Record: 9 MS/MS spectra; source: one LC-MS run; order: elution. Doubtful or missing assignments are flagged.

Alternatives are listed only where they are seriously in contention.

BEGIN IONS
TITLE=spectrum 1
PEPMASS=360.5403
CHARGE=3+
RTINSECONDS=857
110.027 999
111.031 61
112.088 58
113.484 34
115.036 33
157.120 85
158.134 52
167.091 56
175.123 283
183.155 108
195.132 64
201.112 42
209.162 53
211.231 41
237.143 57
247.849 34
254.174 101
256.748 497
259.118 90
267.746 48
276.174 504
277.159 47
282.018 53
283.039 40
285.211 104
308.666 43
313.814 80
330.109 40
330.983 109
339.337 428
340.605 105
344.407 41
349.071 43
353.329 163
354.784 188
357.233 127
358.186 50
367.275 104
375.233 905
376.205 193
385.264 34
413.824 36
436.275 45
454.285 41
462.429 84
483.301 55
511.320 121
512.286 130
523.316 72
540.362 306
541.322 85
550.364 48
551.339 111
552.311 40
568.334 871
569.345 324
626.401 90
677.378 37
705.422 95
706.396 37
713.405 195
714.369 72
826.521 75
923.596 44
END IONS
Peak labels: 375.233 = y3 +VTR, 512.286 = y4 +H, 454.285 = b4, 175.123 = b3-H2O(2+), 436.275 = b4-H2O, 112.088 = imm(R-NH3)
Top candidate: RPLSGGHVTR (0.90)
Intensity explained: 16%; Backbone bonds with an ion: 3 of 9

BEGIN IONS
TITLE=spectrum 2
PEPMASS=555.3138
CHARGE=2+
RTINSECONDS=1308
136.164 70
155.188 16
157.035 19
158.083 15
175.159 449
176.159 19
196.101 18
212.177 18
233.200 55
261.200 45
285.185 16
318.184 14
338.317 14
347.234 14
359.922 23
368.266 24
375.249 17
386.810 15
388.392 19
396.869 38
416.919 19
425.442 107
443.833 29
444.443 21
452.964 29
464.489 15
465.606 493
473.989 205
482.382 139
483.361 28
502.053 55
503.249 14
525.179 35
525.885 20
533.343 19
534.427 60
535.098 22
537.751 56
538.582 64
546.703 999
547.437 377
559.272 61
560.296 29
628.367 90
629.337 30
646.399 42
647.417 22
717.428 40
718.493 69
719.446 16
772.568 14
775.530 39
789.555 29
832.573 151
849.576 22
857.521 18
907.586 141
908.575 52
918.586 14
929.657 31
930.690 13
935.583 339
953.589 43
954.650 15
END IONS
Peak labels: no ion series assigned
Top candidate: YPGGPRPPLR (0.60)

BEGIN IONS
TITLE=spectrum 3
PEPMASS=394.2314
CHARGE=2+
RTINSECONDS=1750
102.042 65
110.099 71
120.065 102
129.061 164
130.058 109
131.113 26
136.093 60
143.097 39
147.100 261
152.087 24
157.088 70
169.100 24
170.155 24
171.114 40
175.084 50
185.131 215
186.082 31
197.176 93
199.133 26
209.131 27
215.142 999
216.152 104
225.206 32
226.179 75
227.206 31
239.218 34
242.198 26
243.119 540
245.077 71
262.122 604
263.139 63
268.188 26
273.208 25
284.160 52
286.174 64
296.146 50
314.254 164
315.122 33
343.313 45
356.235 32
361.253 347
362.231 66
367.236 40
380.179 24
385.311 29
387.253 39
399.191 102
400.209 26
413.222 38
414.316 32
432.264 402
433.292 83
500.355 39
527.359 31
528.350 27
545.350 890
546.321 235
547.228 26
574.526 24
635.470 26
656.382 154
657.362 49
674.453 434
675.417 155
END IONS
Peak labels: 215.142 = a2
Top candidate: LELAVDK (0.60)

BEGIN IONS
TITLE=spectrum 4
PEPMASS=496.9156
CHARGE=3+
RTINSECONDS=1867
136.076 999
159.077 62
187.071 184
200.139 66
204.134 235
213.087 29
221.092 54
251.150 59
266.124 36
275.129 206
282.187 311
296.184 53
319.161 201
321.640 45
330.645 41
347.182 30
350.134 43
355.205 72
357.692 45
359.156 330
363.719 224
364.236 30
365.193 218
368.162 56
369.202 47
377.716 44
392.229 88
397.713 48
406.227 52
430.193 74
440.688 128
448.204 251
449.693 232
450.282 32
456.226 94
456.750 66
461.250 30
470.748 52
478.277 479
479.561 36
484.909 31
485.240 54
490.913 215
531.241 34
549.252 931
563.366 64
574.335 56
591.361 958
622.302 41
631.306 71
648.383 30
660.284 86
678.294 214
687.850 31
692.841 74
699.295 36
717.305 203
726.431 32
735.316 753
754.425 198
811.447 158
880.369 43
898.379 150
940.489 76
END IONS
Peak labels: 204.134 = y2 +GK, 319.161 = y3 +D, 448.204 = y4 +E, 549.252 = y5 +T, 275.129 = y5(2+), 678.294 = y6 +E, 735.316 = y7 +G, 368.162 = y7(2+), 898.379 = y8 +Y, 449.693 = y8(2+), 631.306 = y11(2+) +HIL, 687.850 = y12(2+) +L, 365.193 = b3 +NLH, 478.277 = b4 +I, 591.361 = b5 +L, 296.184 = b5(2+), 754.425 = b6 +Y, 377.716 = b6(2+), 811.447 = b7 +G, 406.227 = b7(2+), 940.489 = b8 +E, 470.748 = b8(2+), 430.193 = y4-H2O, 531.241 = y5-H2O, 266.124 = y5-H2O(2+), 660.284 = y6-H2O, 330.645 = y6-H2O(2+), 717.305 = y7-H2O, 359.156 = y7-H2O(2+), 880.369 = y8-H2O, 440.688 = y8-H2O(2+), 622.302 = y11-H2O(2+), 347.182 = b3-H2O, 461.250 = b4-NH3, 574.335 = b5-NH3, 369.202 = b6-NH3(2+), 397.713 = b7-NH3(2+), 200.139 = a2, 450.282 = a4, 563.366 = a5, 726.431 = a6, 490.913 = p-H2O(3+), 159.077 = int GE-CO, 187.071 = int GE, 221.092 = int YG, 251.150 = int LH, 350.134 = int YGE, 364.236 = int LHI, 136.076 = imm(Y)
Top candidate: NLHILYGETEDGK (0.99)
Intensity explained: 88%; Backbone bonds with an ion: 11 of 12

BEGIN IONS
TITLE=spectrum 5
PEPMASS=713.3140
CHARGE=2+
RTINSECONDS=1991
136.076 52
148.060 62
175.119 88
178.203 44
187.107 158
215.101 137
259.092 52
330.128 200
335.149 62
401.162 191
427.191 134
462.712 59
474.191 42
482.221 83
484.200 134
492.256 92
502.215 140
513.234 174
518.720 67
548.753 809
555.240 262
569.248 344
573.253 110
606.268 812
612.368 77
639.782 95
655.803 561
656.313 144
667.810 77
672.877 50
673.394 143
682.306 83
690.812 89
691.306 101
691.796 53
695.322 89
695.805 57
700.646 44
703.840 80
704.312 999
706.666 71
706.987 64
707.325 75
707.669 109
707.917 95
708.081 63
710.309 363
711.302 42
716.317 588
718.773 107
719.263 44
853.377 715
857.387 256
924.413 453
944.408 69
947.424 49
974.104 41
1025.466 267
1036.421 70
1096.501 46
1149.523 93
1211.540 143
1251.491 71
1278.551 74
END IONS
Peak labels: 175.119 = y1 +R, 335.149 = y2 +C(cam), 482.221 = y3 +F, 569.248 = y4 +S, 716.317 = y5 +F, 853.377 = y6 +H, 427.191 = y6(2+), 924.413 = y7 +A, 462.712 = y7(2+), 1025.466 = y8 +T, 513.234 = y8(2+), 1096.501 = y9 +A, 548.753 = y9(2+), 1211.540 = y10 +D, 606.268 = y10(2+), 655.803 = y11(2+) +V, 215.101 = b2 +DV, 330.128 = b3 +D, 401.162 = b4 +A, 502.215 = b5 +T, 573.253 = b6 +A, 710.309 = b7 +H, 857.387 = b8 +F, 944.408 = b9 +S, 1251.491 = b11 +FC(cam), 484.200 = b5-H2O, 555.240 = b6-H2O, 187.107 = a2, 704.312 = p-H2O(2+)
Top candidate: DVDATAHFSFC(cam)R (0.99)
Intensity explained: 76%; Backbone bonds with an ion: 11 of 11

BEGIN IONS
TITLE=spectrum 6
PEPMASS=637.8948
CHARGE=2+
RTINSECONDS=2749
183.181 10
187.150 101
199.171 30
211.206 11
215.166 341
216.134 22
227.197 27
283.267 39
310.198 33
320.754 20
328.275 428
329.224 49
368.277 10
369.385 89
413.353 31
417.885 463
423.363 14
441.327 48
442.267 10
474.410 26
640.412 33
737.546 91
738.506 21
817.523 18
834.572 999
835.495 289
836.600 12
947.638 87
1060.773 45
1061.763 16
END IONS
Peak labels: no ion series assigned
Top candidate: TLLLPPPTLGPR (0.60)

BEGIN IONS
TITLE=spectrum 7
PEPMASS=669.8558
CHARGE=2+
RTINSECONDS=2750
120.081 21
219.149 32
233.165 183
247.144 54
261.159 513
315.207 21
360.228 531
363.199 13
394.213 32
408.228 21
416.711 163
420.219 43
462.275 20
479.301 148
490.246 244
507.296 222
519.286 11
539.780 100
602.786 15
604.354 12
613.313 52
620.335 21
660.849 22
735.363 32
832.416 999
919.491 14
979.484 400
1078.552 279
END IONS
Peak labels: 363.199 = y3 +STR, 420.219 = y4 +G, 519.286 = y5 +V, 620.335 = y6 +T, 735.363 = y7 +D, 832.416 = y8 +P, 416.711 = y8(2+), 979.484 = y9 +F, 490.246 = y9(2+), 1078.552 = y10 +V, 539.780 = y10(2+), 613.313 = y11(2+) +F, 261.159 = b2 +LF, 360.228 = b3 +V, 507.296 = b4 +F, 604.354 = b5 +P, 919.491 = b8 +DTV, 233.165 = a2, 479.301 = a4, 660.849 = p-H2O(2+), 219.149 = int FV-CO, 247.144 = int FV, 394.213 = int FVF, 120.081 = imm(F)
Top candidate: LFVFPDTVGSTR (0.99)
Intensity explained: 98%; Backbone bonds with an ion: 9 of 11

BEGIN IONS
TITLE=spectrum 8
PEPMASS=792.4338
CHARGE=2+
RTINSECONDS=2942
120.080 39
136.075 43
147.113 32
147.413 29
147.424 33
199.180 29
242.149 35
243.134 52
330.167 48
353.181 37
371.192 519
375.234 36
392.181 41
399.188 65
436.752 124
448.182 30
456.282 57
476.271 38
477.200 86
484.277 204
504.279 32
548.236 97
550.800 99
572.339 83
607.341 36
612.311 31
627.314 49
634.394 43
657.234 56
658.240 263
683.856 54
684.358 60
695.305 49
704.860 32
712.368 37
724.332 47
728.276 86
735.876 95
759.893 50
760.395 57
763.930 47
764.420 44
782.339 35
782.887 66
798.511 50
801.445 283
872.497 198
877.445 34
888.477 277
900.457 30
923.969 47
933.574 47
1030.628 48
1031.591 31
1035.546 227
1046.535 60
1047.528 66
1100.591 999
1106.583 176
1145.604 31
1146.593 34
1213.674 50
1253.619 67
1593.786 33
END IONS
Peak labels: 872.497 = y8, 436.752 = y8(2+), 1100.591 = y10 +PM, 550.800 = y10(2+), 1213.674 = y11 +L, 607.341 = y11(2+), 243.134 = b2 +IE, 371.192 = b3 +Q, 484.277 = b4 +L, 712.368 = b6 +PM, 353.181 = b3-H2O, 456.282 = a4, 242.149 = int QL, 120.080 = imm(F)
Top candidate: IEQLPMPPAATFIR (0.90)
Intensity explained: 42%; Backbone bonds with an ion: 4 of 13

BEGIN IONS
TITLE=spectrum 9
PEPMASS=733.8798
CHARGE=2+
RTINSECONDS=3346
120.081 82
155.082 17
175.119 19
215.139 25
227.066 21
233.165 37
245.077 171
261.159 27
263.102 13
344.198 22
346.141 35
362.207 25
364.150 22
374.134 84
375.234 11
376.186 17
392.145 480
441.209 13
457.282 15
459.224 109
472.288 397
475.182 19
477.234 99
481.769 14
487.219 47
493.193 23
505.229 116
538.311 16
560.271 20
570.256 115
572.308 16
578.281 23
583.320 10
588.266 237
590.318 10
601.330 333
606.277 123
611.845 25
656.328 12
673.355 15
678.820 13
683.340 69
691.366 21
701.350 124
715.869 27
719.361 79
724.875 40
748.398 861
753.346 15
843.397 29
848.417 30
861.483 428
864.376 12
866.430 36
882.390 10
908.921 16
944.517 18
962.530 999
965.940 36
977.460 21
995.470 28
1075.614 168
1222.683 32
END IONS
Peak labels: 175.119 = y1 +R, 375.234 = y3 +SL, 472.288 = y4 +P, 601.330 = y5 +E, 748.398 = y6 +F, 861.483 = y7 +L, 962.530 = y8 +T, 481.769 = y8(2+), 1075.614 = y9 +I, 538.311 = y9(2+), 1222.683 = y10 +F, 611.845 = y10(2+), 245.077 = b2 +ED, 392.145 = b3 +F, 505.229 = b4 +I, 606.277 = b5 +T, 719.361 = b6 +L, 866.430 = b7 +F, 995.470 = b8 +E, 583.320 = y5-H2O, 944.517 = y8-H2O, 227.066 = b2-H2O, 374.134 = b3-H2O, 487.219 = b4-H2O, 588.266 = b5-H2O, 701.350 = b6-H2O, 848.417 = b7-H2O, 977.460 = b8-H2O, 364.150 = a3, 477.234 = a4, 578.281 = a5, 691.366 = a6, 724.875 = p-H2O(2+), 215.139 = int IT, 233.165 = int FI-CO, 261.159 = int FI, 263.102 = int DF, 344.198 = int FIT-H2O, 362.207 = int FIT, 376.186 = int DFI, 120.081 = imm(F)
Top candidate: EDFITLFEPSLR (0.99)
Intensity explained: 89%; Backbone bonds with an ion: 9 of 11

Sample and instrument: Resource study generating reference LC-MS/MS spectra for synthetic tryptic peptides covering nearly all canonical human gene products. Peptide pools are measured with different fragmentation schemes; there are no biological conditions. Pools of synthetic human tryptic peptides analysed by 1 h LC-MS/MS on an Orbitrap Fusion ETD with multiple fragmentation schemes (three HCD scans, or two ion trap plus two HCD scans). Sample details: run type: standard. Tandem mass spectra were obtained by HCD. Source: synthetic peptides.